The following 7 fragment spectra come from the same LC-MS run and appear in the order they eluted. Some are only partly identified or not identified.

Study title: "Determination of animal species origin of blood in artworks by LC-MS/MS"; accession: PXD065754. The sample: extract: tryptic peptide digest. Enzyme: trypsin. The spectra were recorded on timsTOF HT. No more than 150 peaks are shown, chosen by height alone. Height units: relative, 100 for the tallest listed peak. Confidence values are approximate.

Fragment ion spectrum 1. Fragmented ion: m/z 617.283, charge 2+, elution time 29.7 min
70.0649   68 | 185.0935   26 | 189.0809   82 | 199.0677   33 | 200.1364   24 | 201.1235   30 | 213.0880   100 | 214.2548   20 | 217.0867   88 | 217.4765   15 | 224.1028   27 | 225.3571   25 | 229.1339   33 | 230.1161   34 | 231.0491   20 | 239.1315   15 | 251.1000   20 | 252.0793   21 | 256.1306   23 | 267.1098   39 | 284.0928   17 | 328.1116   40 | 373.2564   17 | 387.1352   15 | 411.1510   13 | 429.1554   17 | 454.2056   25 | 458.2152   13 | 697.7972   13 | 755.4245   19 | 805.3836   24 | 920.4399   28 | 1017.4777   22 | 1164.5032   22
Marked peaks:
- 373.2564: y3+
- 920.4399: y8+
- 1017.4777: y9+
- 429.1554: b4+
- 199.0677: b2-H2O+
- 411.1510: b4-H2O+
- 70.0649: immonium P
Top candidate: DTPDDTDTVVR
Posterior probability: 0.75

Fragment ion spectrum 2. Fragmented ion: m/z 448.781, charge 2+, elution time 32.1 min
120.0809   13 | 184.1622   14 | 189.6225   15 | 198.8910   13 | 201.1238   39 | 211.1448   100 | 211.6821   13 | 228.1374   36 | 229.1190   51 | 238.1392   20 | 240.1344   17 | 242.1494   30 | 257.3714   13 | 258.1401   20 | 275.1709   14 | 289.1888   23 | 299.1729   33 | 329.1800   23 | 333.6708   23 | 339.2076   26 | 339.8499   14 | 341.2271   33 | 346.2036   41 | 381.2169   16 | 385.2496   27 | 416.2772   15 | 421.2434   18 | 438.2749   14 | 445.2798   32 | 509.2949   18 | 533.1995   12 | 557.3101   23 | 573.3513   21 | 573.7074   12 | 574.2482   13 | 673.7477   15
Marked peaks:
- 275.1709: y2+
- 346.2036: y3+
- 445.2798: y4+
- 211.1448: b2+
- 258.1401: y2-NH3+
- 329.1800: y3-NH3+
- 299.1729: internal QVA
Top candidate: LPLQVAQK
Posterior probability: 0.95

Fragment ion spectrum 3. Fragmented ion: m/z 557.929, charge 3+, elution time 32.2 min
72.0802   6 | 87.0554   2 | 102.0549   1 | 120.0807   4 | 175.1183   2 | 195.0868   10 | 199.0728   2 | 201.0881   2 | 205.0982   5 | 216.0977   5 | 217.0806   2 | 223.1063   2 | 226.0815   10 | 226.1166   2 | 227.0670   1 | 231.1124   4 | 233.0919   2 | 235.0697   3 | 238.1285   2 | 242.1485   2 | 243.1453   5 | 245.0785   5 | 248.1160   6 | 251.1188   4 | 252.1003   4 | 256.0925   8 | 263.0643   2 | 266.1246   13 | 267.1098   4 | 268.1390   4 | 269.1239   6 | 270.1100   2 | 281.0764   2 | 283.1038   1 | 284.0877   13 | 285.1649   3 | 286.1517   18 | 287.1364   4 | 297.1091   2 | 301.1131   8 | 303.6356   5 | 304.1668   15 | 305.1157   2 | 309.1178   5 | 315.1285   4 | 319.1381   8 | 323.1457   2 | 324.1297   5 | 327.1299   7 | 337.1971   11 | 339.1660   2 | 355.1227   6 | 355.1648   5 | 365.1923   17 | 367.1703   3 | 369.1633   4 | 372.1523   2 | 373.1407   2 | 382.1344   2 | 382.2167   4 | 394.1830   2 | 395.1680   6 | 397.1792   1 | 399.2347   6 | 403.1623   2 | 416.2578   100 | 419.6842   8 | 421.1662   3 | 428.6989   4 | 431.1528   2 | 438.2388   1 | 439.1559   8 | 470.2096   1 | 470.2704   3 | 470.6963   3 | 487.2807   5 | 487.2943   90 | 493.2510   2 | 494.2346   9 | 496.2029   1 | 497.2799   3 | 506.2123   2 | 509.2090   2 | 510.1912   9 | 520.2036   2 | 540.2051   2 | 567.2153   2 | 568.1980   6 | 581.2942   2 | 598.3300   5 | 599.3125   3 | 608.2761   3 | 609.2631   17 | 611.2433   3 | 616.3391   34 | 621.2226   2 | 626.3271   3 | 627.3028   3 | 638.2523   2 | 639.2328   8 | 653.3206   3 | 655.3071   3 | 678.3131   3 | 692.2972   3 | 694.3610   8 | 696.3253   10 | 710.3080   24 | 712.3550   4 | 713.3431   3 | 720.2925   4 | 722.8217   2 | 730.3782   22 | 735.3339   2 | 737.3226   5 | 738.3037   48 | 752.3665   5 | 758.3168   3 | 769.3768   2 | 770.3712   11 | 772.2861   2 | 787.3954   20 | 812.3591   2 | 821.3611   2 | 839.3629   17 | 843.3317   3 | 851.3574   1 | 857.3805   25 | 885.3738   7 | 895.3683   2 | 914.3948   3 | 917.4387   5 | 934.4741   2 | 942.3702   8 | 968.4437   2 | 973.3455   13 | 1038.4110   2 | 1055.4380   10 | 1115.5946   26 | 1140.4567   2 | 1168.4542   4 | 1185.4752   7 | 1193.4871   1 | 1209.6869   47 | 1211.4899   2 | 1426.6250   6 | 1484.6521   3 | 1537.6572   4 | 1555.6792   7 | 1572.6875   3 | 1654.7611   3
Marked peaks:
- 175.1183: y1+
- 416.2578: y3+
- 487.2943: y4+
- 616.3391: y5+
- 730.3782: y6+
- 787.3954: y7+
- 934.4741: y8+
- 722.8217: y12++
- 1572.6875: y14+
- 365.1923: b4+
- 494.2346: b5+
- 609.2631: b6+
- 738.3037: b7+
- 885.3738: b8+
- 1185.4752: b11+
- 285.1649: y2-H2O+
- 286.1517: y2-NH3+
- 399.2347: y3-NH3+
- 470.2704: y4-NH3+
- 598.3300: y5-H2O+
- 599.3125: y5-NH3+
- 713.3431: y6-NH3+
- 769.3768: y7-H2O+
- 770.3712: y7-NH3+
- 917.4387: y8-NH3+
- 1426.6250: y12-H2O+
- 1484.6521: y13-NH3+
- 1555.6792: y14-NH3+
- 720.2925: b7-H2O+
- 1038.4110: b10-H2O+
- 520.2036: b10-NH3++
- 1168.4542: b11-NH3+
- 337.1971: a4+
- 710.3080: a7+
- 857.3805: a8+
- 195.0868: internal GH
- 201.0881: internal EA
- 205.0982: internal FG
- 242.1485: internal LQ
- 266.1246: internal AGH
- 267.1098: internal HQ[Deamidated]
- 283.1038: internal GNE-H2O
- 301.1131: internal GNE
- 315.1285: internal NEA
- 319.1381: internal FGN
- 324.1297: internal GHQ[Deamidated]
- 372.1523: internal GNEA
- 382.1344: internal HQ[Deamidated]D
- 395.1680: internal AGHQ[Deamidated]
- 439.1559: internal GHQ[Deamidated]D
- 72.0802: immonium V
- 87.0554: immonium N
- 102.0549: immonium E
- 120.0807: immonium F
Top candidate: VAGHQ[Deamidated]DEFGNEALQR
Posterior probability: 0.99

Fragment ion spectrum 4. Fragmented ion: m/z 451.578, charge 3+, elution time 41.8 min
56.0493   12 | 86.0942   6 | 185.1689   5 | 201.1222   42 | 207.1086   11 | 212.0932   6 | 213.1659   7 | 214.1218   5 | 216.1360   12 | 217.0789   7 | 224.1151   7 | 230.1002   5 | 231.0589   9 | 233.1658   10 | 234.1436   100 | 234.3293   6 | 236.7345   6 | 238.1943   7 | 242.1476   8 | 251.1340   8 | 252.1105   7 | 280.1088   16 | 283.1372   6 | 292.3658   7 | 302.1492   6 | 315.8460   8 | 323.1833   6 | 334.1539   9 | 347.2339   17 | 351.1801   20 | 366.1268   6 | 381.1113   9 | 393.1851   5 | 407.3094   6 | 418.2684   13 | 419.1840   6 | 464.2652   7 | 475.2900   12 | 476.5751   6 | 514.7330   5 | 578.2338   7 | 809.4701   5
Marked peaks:
- 234.1436: y2+
- 347.2339: y3+
- 418.2684: y4+
- 475.2900: y5+
- 214.1218: b2+
- 351.1801: b3+
- 464.2652: b4+
- 216.1360: y2-H2O+
- 201.1222: y4-NH3++
- 334.1539: b3-NH3+
- 323.1833: a3+
- 224.1151: internal NH-CO
- 252.1105: internal NH
Top candidate: VNHIDDIAGALSK
Posterior probability: 0.99

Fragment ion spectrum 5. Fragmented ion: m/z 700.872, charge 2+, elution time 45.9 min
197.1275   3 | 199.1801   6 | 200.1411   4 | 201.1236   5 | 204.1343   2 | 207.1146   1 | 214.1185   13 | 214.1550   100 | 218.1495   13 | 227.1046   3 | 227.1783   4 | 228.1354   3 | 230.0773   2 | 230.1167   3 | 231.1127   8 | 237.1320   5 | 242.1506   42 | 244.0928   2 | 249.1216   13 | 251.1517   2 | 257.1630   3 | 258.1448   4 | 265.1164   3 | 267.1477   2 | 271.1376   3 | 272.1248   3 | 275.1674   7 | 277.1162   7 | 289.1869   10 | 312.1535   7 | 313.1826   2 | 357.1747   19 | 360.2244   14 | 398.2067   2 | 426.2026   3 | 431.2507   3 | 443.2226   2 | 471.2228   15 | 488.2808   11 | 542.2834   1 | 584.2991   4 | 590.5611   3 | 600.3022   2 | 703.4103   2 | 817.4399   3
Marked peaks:
- 218.1495: y2+
- 289.1869: y3+
- 360.2244: y4+
- 488.2808: y6+
- 817.4399: y9+
- 242.1506: b2+
- 357.1747: b3+
- 471.2228: b4+
- 584.2991: b5+
- 200.1411: y2-H2O+
- 201.1236: y2-NH3+
- 214.1550: a2+
- 443.2226: a4+
- 214.1185: internal AAA
- 228.1354: internal NL
- 230.0773: internal DN
- 271.1376: internal GAAA
Top candidate: [Carbamidomethyl]-LADNLDTLGAAAAK
Posterior probability: 0.75

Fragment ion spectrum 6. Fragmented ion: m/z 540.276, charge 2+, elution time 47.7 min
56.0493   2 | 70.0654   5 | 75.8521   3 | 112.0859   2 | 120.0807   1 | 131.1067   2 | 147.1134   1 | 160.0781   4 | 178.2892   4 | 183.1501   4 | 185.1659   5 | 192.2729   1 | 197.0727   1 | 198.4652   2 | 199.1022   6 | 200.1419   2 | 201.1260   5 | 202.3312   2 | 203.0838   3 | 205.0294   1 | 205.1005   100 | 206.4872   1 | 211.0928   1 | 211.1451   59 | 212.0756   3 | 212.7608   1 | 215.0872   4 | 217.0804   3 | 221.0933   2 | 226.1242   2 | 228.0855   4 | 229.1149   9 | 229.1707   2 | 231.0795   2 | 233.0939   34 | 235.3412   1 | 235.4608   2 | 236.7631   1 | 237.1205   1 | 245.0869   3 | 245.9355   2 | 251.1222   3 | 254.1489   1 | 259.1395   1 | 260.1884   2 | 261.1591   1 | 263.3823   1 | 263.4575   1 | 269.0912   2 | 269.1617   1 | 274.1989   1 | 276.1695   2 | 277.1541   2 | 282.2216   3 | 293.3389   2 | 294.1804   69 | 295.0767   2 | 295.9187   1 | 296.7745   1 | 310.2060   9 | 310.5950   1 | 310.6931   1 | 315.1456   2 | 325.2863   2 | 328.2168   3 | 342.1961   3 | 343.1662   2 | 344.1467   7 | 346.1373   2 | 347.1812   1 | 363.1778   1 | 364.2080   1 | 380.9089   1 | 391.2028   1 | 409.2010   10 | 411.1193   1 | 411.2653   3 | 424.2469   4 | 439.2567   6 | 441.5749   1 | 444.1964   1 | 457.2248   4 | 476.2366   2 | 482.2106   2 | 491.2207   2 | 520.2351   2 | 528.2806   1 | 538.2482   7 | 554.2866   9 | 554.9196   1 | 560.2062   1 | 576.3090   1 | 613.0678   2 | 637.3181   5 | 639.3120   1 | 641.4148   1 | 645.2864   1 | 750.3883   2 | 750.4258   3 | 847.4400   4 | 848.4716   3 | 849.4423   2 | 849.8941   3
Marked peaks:
- 147.1134: y1+
- 294.1804: y2+
- 409.2010: y3+
- 538.2482: y4+
- 637.3181: y5+
- 750.3883: y6+
- 847.4400: y7+
- 233.0939: b2+
- 276.1695: y2-H2O+
- 277.1541: y2-NH3+
- 391.2028: y3-H2O+
- 520.2351: y4-H2O+
- 215.0872: b2-H2O+
- 205.1005: a2+
- 183.1501: internal PL-CO
- 211.1451: internal PL
- 229.1149: internal VQ[Deamidated]
- 457.2248: internal LVQ[Deamidated]D
- 70.0654: immonium P
- 120.0807: immonium F
Top candidate: MTPLVQ[Deamidated]DFK
Posterior probability: 0.99

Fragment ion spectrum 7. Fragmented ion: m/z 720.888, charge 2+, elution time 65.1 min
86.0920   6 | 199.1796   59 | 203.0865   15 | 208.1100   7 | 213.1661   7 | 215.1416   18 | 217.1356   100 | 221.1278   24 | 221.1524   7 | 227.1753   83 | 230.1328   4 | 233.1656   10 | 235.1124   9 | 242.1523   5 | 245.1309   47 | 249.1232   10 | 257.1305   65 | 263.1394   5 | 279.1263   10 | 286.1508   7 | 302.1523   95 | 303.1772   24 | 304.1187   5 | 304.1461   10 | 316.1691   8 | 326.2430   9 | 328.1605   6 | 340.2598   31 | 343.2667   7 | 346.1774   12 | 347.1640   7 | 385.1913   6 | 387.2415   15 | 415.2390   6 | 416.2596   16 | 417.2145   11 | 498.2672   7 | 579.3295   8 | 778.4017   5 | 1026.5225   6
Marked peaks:
- 303.1772: y2+
- 416.2596: y3+
- 579.3295: y4+
- 1026.5225: y8+
- 302.1523: b3+
- 415.2390: b4+
- 286.1508: y2-NH3+
- 498.2672: b5-H2O+
- 387.2415: a4+
- 316.1691: internal AMI
- 346.1774: internal MIT
- 417.2145: internal AMIT
Top candidate: VAMITFAQYLQR
Posterior probability: 0.65